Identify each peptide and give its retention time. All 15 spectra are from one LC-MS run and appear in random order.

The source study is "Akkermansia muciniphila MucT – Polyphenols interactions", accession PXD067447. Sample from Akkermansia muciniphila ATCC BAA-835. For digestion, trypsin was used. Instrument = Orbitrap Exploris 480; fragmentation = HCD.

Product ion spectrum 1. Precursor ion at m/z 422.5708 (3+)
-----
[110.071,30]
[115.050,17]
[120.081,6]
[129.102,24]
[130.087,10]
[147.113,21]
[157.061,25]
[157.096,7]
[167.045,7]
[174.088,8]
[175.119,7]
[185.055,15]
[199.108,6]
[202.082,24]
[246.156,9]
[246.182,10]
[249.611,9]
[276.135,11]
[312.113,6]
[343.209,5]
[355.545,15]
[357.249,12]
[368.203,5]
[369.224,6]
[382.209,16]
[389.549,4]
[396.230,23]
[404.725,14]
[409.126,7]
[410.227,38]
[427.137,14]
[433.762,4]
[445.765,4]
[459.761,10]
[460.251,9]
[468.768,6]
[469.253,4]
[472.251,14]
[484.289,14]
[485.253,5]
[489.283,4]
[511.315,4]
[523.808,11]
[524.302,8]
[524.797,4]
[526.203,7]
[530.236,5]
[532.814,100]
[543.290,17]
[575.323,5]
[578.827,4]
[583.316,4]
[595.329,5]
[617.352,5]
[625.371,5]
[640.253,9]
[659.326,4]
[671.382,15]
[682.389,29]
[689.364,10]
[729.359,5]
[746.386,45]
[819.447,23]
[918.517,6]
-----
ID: SNPTVREVHVK, 0.99
Fragment ions: 532.814 (y9^2), 110.071 (imm. H), 682.389 (internal-PTVREV), 129.102 (y1-H2O), 202.082 (b2), 147.113 (y1), 185.055 (b2-NH3), 355.545 (y9^3), 484.289 (y8^2), 523.808 (y9-H2O^2), 130.087 (y1-NH3), 246.182 (y2), 524.302 (y9-NH3^2), 174.088 (a2), 433.762 (y7^2), 583.316 (internal-PTVRE)
RT (min): 9.0

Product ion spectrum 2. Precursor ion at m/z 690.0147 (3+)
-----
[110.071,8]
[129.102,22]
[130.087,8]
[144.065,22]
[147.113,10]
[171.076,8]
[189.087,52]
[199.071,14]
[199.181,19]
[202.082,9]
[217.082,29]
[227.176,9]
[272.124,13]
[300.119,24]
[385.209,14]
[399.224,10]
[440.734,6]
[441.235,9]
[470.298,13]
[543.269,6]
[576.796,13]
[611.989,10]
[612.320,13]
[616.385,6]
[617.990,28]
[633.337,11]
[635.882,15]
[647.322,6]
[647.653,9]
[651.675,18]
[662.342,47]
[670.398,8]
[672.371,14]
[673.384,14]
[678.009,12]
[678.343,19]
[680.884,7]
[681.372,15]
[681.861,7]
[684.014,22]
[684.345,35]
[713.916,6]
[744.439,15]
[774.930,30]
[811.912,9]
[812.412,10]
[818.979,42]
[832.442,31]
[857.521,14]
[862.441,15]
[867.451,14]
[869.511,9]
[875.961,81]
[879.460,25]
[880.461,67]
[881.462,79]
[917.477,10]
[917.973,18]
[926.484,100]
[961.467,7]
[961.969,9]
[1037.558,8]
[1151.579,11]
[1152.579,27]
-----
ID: DTTSDYDREKLQERLAK, 0.99
Fragment ions: 926.484 (y15^2), 875.961 (y14^2), 189.087 (a2), 684.345 (prec-NH3^3), 832.442 (y13^2), 774.930 (y12^2), 217.082 (b2), 617.990 (y15^3), 300.119 (b3-H2O), 684.014 (prec-H2O^3), 129.102 (y1-H2O), 917.973 (y15-NH3^2), 651.675 (y16^3), 635.882 (y10^2), 744.439 (y6), 199.071 (b2-H2O), 857.521 (y7), 867.451 (y14-NH3^2), 147.113 (y1), 917.477 (y15-H2O^2), 961.969 (b16^2 13C), 130.087 (y1-NH3), 961.467 (b16^2)
RT (min): 17.3

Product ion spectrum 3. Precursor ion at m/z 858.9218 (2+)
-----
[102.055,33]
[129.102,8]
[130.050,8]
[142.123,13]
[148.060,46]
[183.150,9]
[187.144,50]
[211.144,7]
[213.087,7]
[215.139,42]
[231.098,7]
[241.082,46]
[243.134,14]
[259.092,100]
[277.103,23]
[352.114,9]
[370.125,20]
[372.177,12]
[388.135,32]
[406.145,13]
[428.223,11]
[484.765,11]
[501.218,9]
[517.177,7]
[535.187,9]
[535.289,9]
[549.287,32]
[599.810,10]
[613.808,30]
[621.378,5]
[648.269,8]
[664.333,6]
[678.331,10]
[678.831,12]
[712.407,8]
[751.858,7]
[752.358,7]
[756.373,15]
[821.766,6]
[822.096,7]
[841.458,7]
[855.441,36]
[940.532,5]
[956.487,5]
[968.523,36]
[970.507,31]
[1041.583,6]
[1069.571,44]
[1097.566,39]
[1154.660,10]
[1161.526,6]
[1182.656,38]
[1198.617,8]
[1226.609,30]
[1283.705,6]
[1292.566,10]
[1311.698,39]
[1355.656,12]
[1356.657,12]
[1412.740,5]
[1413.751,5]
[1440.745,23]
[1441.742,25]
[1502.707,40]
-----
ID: ITPLMREEVLEEEE, 0.99
Fragment ions: 259.092 (y2-H2O), 187.144 (a2), 148.060 (y1), 1069.571 (b9), 215.139 (b2), 1502.707 (y12), 1311.698 (b11), 1182.656 (b10), 102.055 (imm. E), 388.135 (y3-H2O), 970.507 (b8), 1441.742 (b12 13C), 277.103 (y2), 1440.745 (b12), 756.373 (internal-PLMREE), 243.134 (internal-LE), 406.145 (y3), 372.177 (internal-LEE), 1154.660 (a10), 1292.566 (y10), 183.150 (internal-PL-CO), 501.218 (internal-LEEE), 535.187 (y4), 535.289 (b9^2), 648.269 (y5), 130.050 (y1-H2O), 752.358 (y12^2 13C), 211.144 (internal-PL), 841.458 (b7), 751.858 (y12^2), 517.177 (y4-H2O), 1161.526 (y9), 1283.705 (a11), 1413.751 (a12 13C), 1412.740 (a12)
RT (min): 29.5

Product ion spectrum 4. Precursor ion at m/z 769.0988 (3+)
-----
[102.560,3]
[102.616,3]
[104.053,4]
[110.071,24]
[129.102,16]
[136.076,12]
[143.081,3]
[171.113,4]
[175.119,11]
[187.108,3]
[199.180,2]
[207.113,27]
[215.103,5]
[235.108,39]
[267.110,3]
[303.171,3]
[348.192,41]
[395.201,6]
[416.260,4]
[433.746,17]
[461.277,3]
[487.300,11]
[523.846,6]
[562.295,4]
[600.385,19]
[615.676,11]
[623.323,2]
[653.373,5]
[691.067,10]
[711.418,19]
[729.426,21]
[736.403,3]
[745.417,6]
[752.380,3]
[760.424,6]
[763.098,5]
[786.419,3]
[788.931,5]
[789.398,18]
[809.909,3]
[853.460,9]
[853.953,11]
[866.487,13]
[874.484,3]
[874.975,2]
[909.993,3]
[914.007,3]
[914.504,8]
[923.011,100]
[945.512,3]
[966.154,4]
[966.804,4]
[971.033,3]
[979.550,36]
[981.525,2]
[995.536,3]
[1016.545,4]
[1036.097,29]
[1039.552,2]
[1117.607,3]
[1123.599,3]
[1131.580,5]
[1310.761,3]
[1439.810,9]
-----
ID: AYLLPIRVQGAGAEHEIAAAVR, 0.99
Fragment ions: 923.011 (y18^2), 348.192 (b3), 235.108 (b2), 979.550 (y19^2), 1036.097 (y20^2), 207.113 (a2), 110.071 (imm. H), 729.426 (y7), 711.418 (y7-H2O), 600.385 (y6), 433.746 (y8^2), 866.487 (y8), 136.076 (imm. Y), 487.300 (y5), 175.119 (y1), 691.067 (y20^3), 1439.810 (b14), 853.460 (b16^2), 914.504 (y18-NH3^2), 745.417 (y21^3), 788.931 (b15^2), 653.373 (y19^3), 763.098 (prec-H2O^3), 416.260 (y4), 562.295 (y11^2), 171.113 (internal-AV), 1016.545 (b20^2), 995.536 (y9), 945.512 (b18^2), 461.277 (b4), 874.484 (y17^2), 267.110 (internal-EH), 143.081 (internal-AA), 1310.761 (b13), 971.033 (y19-NH3^2), 914.007 (y18-H2O^2), 909.993 (b17^2), 1123.599 (y11)
RT (min): 31.1

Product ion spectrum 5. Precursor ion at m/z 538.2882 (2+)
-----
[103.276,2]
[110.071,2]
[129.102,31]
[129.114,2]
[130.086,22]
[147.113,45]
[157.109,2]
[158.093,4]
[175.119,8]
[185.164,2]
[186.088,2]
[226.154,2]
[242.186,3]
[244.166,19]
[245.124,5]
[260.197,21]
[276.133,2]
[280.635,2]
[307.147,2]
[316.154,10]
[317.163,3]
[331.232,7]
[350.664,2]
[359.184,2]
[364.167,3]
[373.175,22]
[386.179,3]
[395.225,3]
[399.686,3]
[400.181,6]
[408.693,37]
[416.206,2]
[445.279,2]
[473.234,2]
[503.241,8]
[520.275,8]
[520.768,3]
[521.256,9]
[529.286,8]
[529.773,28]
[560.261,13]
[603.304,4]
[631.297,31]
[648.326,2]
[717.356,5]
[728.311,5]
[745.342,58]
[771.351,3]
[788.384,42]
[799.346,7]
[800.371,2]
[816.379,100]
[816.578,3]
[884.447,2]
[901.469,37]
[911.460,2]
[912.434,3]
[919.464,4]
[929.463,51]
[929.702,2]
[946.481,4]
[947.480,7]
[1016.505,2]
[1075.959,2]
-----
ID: RMAGSGANALK, 0.99
Fragment ions: 816.379 (b9), 745.342 (b8), 929.463 (b10), 147.113 (y1), 788.384 (a9), 408.693 (b9^2), 901.469 (a10), 129.102 (y1-H2O), 631.297 (b7), 529.773 (prec-NH3^2), 130.086 (y1-NH3), 373.175 (b8^2), 260.197 (y2), 560.261 (b6), 316.154 (b7^2), 503.241 (b5), 529.286 (prec-H2O^2), 799.346 (b9-NH3), 331.232 (y3), 400.181 (b9-NH3^2), 728.311 (b8-NH3), 158.093 (internal-AN-CO), 603.304 (a7), 919.464 (y10), 912.434 (b10-NH3), 242.186 (y2-H2O), 399.686 (b9-H2O^2), 364.167 (b8-H2O^2), 129.114 (a1), 911.460 (b10-H2O), 359.184 (b3), 307.147 (b7-H2O^2), 280.635 (b6^2), 445.279 (y4), 416.206 (b4), 186.088 (internal-AN)
RT (min): 8.4

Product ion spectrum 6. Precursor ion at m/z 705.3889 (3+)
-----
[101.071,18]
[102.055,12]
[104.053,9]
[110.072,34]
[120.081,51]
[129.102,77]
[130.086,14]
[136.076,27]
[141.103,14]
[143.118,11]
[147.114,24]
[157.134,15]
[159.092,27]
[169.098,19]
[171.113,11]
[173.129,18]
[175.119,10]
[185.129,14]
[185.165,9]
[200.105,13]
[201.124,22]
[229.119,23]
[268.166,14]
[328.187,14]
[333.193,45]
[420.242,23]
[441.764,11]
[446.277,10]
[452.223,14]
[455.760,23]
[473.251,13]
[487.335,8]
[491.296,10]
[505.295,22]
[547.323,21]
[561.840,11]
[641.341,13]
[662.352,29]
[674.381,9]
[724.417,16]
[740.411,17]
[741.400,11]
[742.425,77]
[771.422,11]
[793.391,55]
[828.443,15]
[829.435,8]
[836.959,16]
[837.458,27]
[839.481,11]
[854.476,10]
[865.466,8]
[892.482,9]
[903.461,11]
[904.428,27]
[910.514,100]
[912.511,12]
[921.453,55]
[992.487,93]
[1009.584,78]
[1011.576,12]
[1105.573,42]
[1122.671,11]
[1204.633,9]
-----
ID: GLVKWSAPAVLAQMDTLWK, 0.99
Fragment ions: 910.514 (b9), 992.487 (y8), 1009.584 (b10), 742.425 (b7), 129.102 (y1-H2O), 793.391 (y6), 921.453 (y7), 333.193 (y2), 1105.573 (y9), 662.352 (y5), 159.092 (imm. W), 904.428 (y7-NH3), 147.114 (y1), 455.760 (b9^2), 420.242 (b8^2), 505.295 (b10^2), 547.323 (y4), 169.098 (internal-AP), 101.071 (imm. Q), 724.417 (b7-H2O), 157.134 (internal-LA-CO), 141.103 (internal-AP-CO), 452.223 (y7-H2O^2), 130.086 (y1-NH3), 185.129 (internal-LA), 268.166 (internal-PAV), 200.105 (internal-AQ), 473.251 (internal-KWSA), 561.840 (b11^2), 143.118 (a2), 839.481 (b8), 1122.671 (b11), 171.113 (b2), 446.277 (y3), 104.053 (imm. M), 1204.633 (y10)
RT (min): 49.3

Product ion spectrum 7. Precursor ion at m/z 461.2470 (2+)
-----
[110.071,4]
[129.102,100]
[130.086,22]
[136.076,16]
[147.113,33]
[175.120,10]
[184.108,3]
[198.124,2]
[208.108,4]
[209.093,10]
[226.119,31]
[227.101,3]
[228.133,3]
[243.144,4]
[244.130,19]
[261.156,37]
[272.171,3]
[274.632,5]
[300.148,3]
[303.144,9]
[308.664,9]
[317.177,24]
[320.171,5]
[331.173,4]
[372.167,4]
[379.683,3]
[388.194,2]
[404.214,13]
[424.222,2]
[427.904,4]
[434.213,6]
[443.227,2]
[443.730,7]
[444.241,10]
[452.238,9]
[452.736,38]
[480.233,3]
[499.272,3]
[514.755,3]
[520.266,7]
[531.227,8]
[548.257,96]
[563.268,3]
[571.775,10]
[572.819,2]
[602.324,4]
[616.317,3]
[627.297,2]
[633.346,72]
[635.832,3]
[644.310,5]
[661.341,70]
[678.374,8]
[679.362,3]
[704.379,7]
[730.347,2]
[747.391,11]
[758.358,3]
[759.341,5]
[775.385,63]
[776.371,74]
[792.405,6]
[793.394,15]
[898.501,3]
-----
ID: YRNNINK, 0.90
Fragment ions: 129.102 (y1-H2O), 548.257 (b4), 633.346 (a5), 661.341 (b5), 775.385 (b6), 452.736 (prec-NH3^2), 261.156 (y2), 147.113 (y1), 130.086 (y1-NH3), 244.130 (y2-NH3), 136.076 (imm. Y), 747.391 (a6), 303.144 (b2-NH3), 452.238 (prec-H2O^2), 531.227 (b4-NH3), 520.266 (a4), 434.213 (b3), 644.310 (b5-NH3), 274.632 (b4^2), 320.171 (b2), 602.324 (y5), 243.144 (y2-H2O), 331.173 (b5^2), 758.358 (b6-NH3), 379.683 (b6-NH3^2), 228.133 (internal-NI), 388.194 (b6^2)
RT (min): 7.1

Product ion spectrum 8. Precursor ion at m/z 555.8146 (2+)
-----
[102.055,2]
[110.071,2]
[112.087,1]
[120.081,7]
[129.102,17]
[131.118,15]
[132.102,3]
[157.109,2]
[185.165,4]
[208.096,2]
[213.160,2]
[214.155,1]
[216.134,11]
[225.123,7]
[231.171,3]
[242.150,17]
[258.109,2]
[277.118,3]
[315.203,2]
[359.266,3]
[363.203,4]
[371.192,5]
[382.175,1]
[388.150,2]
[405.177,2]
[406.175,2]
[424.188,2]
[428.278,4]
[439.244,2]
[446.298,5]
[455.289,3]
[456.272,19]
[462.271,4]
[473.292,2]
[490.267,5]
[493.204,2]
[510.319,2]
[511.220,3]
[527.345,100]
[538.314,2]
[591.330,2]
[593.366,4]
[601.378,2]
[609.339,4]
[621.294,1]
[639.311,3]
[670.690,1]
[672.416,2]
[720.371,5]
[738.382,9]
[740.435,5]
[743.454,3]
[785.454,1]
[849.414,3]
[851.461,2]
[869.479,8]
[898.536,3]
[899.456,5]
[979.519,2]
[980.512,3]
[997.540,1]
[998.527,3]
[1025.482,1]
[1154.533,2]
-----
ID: LQEFFSKVL, 0.99
Fragment ions: 242.150 (b2), 869.479 (y7), 225.123 (b2-NH3), 120.081 (imm. F), 446.298 (y4), 371.192 (b3), 740.435 (y6), 490.267 (b8^2), 363.203 (internal-FSK), 593.366 (y5), 462.271 (internal-FSKV), 980.512 (y8-NH3), 132.102 (y1), 359.266 (y3), 231.171 (y2), 511.220 (internal-EFFS), 424.188 (internal-EFF), 851.461 (y7-H2O), 102.055 (imm. E), 213.160 (y2-H2O), 315.203 (internal-SKV), 406.175 (internal-EFF-H2O), 979.519 (b8), 405.177 (internal-QEF), 214.155 (a2), 997.540 (y8), 382.175 (internal-FFS)
RT (min): 36.6

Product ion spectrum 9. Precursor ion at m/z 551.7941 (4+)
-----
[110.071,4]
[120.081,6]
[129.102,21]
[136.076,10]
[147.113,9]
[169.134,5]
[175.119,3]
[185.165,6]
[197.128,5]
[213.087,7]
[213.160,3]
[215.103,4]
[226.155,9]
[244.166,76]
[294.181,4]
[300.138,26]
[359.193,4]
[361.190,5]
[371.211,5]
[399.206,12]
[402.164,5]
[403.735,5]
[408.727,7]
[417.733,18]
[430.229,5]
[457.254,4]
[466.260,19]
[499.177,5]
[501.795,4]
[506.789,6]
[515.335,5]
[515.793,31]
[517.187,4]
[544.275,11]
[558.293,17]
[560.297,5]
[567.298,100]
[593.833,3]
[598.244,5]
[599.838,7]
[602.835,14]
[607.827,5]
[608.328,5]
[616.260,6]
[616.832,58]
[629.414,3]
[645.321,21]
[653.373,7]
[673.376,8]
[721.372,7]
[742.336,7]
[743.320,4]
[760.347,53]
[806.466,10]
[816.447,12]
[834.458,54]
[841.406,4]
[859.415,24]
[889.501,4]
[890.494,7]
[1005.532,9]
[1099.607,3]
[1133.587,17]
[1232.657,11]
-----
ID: EAHRLNIPVCVLVDTNADPK, 0.99
Fragment ions: 567.298 (b10^2), 244.166 (y2), 616.832 (b11^2), 834.458 (b7), 760.347 (y7), 515.793 (b9^2), 300.138 (internal-PVC), 859.415 (y8), 129.102 (y1-H2O), 645.321 (y6), 466.260 (b8^2), 417.733 (b7^2), 1133.587 (b10), 558.293 (b10-H2O^2), 399.206 (internal-PVCV), 816.447 (b7-H2O), 544.275 (y5), 1232.657 (b11), 806.466 (a7), 226.155 (y2-H2O), 147.113 (y1), 673.376 (b12^2), 408.727 (b7-H2O^2), 213.087 (internal-DP), 721.372 (b6), 742.336 (y7-H2O), 185.165 (internal-VL-CO), 506.789 (b9-H2O^2), 402.164 (internal-DTNA), 197.128 (internal-PV), 430.229 (y4), 361.190 (b6^2), 608.328 (b11-H2O^2 13C), 607.827 (b11-H2O^2), 169.134 (internal-PV-CO), 457.254 (b8-H2O^2), 841.406 (y8-H2O), 215.103 (internal-VD), 743.320 (y7-NH3), 359.193 (y3), 110.071 (imm. H), 213.160 (internal-VL)
RT (min): 31.2

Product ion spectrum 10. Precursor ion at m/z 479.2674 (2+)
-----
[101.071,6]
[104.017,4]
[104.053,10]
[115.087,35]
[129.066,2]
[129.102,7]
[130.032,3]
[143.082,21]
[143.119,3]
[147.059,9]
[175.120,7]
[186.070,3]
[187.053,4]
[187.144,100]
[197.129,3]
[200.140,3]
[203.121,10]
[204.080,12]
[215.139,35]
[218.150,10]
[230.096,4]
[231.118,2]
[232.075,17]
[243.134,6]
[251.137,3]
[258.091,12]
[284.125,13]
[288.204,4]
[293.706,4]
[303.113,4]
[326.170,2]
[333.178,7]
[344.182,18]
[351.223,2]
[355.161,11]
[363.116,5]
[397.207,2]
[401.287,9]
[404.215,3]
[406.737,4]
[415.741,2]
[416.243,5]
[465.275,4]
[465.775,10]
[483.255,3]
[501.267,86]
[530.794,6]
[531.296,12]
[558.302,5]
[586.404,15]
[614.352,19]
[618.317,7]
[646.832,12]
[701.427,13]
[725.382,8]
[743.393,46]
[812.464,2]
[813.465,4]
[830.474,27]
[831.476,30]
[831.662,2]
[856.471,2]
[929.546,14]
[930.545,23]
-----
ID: TLEIPADAK, 0.99
Fragment ions: 187.144 (a2), 501.267 (y5), 743.393 (y7), 215.139 (b2), 614.352 (y6), 344.182 (b3), 284.125 (internal-PAD), 355.161 (internal-PADA), 218.150 (y2), 725.382 (y7-H2O), 129.102 (y1-H2O), 333.178 (y3), 243.134 (internal-LE), 483.255 (y5-H2O), 197.129 (b2-H2O), 200.140 (y2-H2O), 404.215 (y4), 251.137 (y5^2), 397.207 (internal-IPAD), 856.471 (y8), 326.170 (b3-H2O)
RT (min): 19.6

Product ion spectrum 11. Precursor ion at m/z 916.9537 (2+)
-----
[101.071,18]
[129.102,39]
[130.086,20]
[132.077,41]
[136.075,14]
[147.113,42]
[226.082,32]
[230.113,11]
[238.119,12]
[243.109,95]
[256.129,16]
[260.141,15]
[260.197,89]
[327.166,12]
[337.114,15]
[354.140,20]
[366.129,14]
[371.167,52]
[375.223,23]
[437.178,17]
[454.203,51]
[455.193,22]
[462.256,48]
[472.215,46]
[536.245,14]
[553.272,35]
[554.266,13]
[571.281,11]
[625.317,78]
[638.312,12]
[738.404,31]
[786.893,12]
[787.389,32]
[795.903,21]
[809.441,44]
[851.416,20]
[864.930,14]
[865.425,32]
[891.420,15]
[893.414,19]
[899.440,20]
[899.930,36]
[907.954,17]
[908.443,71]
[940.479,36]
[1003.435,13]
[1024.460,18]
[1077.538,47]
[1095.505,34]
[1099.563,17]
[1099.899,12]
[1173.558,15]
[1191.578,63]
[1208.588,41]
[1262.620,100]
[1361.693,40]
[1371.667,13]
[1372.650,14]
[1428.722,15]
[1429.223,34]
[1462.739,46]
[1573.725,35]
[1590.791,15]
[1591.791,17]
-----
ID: NQQTVANHMAIYSDLK, 0.99
Fragment ions: 1262.620 (y11), 243.109 (b2), 260.197 (y2), 625.317 (y5), 908.443 (prec-NH3^2), 1191.578 (y10), 371.167 (b3), 454.203 (b4-H2O), 462.256 (y4), 1077.538 (y9), 472.215 (b4), 1462.739 (y13), 809.441 (y7), 147.113 (y1), 1208.588 (b11), 1361.693 (y12), 129.102 (y1-H2O), 940.479 (y8), 553.272 (b5-H2O), 1095.505 (b10), 226.082 (b2-NH3), 865.425 (a8), 787.389 (y14-NH3^2), 738.404 (y6), 375.223 (y3), 455.193 (b4-NH3), 795.903 (y14^2), 851.416 (y15-NH3^2), 354.140 (b3-NH3), 130.086 (y1-NH3), 893.414 (b8), 1024.460 (b9), 101.071 (imm. Q), 1591.791 (y14 13C), 907.954 (prec-H2O^2), 1590.791 (y14), 1173.558 (y10-H2O), 366.129 (internal-YSD), 136.075 (imm. Y), 786.893 (y14-H2O^2), 230.113 (internal-QT), 571.281 (b5)
RT (min): 24.6

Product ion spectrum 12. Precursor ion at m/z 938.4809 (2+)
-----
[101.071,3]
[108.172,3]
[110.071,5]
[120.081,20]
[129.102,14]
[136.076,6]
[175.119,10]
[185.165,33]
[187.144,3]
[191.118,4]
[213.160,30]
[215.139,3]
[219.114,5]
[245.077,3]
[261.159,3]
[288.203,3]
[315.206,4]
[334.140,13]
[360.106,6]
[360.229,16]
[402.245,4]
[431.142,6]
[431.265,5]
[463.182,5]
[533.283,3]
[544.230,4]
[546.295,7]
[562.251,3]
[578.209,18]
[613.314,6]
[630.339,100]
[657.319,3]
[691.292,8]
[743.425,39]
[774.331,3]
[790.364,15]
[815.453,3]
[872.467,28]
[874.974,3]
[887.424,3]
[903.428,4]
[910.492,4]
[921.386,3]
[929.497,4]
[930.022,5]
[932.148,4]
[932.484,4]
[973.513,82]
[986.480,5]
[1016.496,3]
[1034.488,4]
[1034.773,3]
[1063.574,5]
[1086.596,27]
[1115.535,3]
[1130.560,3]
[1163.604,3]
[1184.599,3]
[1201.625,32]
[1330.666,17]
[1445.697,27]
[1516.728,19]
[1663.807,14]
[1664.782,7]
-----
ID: VIFADEDITELPMNLR, 0.99
Fragment ions: 630.339 (y5), 973.513 (y8), 743.425 (y6), 185.165 (a2), 1201.625 (y10), 213.160 (b2), 872.467 (y7), 1086.596 (y9), 1445.697 (y12), 120.081 (imm. F), 1516.728 (y13), 1330.666 (y11), 360.229 (b3), 790.364 (b7), 1663.807 (y14), 334.140 (internal-FAD), 175.119 (y1), 546.295 (b5), 431.142 (internal-ADED), 360.106 (internal-DED), 613.314 (y5-NH3), 431.265 (b4), 219.114 (internal-FA), 986.480 (b9-H2O), 463.182 (internal-FADE), 191.118 (internal-FA-CO), 402.245 (y3), 245.077 (internal-DE), 1184.599 (y10-NH3), 533.283 (y4), 215.139 (internal-IT), 187.144 (internal-IT-CO), 288.203 (y2), 261.159 (internal-IF), 1115.535 (b10-H2O), 657.319 (b6-H2O)
RT (min): 41.8

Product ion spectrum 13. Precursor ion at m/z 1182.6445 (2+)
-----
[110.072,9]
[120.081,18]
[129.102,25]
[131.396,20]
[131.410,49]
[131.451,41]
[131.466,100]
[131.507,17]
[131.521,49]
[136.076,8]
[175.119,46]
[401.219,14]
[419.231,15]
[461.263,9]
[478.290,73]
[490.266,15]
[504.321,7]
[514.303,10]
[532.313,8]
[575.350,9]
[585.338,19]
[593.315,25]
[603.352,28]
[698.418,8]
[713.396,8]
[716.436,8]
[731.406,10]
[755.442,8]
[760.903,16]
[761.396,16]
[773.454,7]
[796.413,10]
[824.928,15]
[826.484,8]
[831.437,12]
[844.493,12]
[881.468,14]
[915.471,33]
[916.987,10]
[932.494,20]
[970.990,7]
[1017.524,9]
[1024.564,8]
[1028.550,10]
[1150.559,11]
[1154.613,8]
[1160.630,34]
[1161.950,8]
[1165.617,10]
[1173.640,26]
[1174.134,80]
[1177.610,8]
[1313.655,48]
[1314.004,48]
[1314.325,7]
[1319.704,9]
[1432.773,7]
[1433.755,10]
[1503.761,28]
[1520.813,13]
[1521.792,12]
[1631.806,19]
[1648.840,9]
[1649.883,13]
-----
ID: LGFTLAIGAPTNYLPLEDFRR, 0.99
Fragment ions: 1174.134 (prec-NH3^2), 478.290 (y3), 175.119 (y1), 915.471 (y7-NH3), 1503.761 (y12-NH3), 603.352 (b6), 1173.640 (prec-H2O^2), 593.315 (y4), 932.494 (y7), 585.338 (b6-H2O), 1631.806 (y14-NH3), 120.081 (imm. F), 760.903 (y12^2), 824.928 (y14^2), 419.231 (b4), 401.219 (b4-H2O), 881.468 (y15^2), 844.493 (b9), 796.413 (y13^2), 514.303 (b5-H2O), 916.987 (y16^2), 1028.550 (y8-NH3), 1319.704 (b13), 1648.840 (y14), 461.263 (y3-NH3), 532.313 (b5), 698.418 (b7-H2O), 716.436 (b7), 755.442 (b8-H2O), 826.484 (b9-H2O), 136.076 (imm. Y), 1432.773 (b14), 773.454 (b8), 504.321 (a5)
RT (min): 46.9

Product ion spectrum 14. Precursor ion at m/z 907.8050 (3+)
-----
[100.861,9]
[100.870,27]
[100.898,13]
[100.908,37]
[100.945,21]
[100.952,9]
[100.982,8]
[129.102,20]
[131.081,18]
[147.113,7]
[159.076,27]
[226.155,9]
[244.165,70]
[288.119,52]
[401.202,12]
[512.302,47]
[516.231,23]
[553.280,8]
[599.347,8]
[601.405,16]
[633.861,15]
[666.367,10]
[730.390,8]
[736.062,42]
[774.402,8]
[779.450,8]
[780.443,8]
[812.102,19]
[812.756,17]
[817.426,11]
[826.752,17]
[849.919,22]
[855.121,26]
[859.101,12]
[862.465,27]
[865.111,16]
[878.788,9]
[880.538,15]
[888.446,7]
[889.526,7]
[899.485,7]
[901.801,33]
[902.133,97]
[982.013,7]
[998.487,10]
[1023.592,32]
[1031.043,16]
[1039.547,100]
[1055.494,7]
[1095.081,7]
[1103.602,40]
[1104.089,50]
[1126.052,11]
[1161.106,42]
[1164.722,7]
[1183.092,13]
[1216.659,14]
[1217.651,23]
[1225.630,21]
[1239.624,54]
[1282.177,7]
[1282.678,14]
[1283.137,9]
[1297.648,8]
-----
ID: SAELDKPQEWRDKDGRLPENLPK, 0.99
Fragment ions: 1039.547 (y17^2), 902.133 (prec-NH3^3), 244.165 (y2), 1239.624 (b21^2), 288.119 (b3), 512.302 (y9^2), 1161.106 (y19^2), 1103.602 (y18^2), 901.801 (prec-H2O^3), 1023.592 (y9), 862.465 (y14^2), 159.076 (b2), 855.121 (y21^3), 1217.651 (y20^2), 516.231 (b5), 849.919 (b14^2), 129.102 (y1-H2O), 812.102 (y20^3), 131.081 (a2), 1031.043 (y17-NH3^2), 633.861 (y11^2), 1282.678 (y21^2 13C), 1183.092 (b20^2), 401.202 (b4), 1126.052 (b19^2), 998.487 (b9), 226.155 (y2-H2O), 1282.177 (y21^2), 147.113 (y1), 982.013 (y16-H2O^2), 1095.081 (y18-NH3^2)
RT (min): 21.4

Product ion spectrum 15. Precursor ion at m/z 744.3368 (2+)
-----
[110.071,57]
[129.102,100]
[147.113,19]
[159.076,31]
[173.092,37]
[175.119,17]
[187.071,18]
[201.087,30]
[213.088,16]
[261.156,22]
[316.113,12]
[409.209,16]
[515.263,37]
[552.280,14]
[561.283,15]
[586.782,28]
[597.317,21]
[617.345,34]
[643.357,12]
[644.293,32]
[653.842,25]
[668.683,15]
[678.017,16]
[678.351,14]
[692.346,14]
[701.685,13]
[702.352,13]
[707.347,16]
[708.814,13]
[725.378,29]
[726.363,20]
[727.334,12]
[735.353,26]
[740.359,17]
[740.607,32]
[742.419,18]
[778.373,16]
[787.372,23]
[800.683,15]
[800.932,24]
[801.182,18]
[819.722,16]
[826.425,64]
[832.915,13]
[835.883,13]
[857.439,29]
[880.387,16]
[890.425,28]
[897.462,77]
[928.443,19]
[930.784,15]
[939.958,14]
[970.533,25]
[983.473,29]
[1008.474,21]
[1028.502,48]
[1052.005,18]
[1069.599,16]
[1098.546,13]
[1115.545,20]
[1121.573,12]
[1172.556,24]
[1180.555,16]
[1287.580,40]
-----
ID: AEDGSMATQYMRK, 0.99
Fragment ions: 129.102 (y1-H2O), 897.462 (y7), 826.425 (y6), 1028.502 (y8), 1287.580 (y11), 173.092 (a2), 644.293 (y11^2), 201.087 (b2), 725.378 (y5), 586.782 (y10^2), 1172.556 (y10), 597.317 (y4), 1115.545 (y9), 147.113 (y1), 708.814 (y12^2), 316.113 (b3)
RT (min): 16.8